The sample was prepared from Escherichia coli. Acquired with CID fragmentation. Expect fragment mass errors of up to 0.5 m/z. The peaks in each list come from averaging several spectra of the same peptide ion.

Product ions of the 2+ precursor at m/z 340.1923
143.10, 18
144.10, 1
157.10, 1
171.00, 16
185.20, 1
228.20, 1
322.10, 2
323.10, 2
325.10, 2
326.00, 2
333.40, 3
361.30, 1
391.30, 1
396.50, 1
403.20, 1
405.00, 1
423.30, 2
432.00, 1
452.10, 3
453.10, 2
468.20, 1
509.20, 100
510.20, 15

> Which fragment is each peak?
143.10 is a(2); 171.00 is b(2); 452.10 is y(4); 509.20 is y(5); 510.20 is y(5) iso1

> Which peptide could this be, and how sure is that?
GIGGFTK - 0.90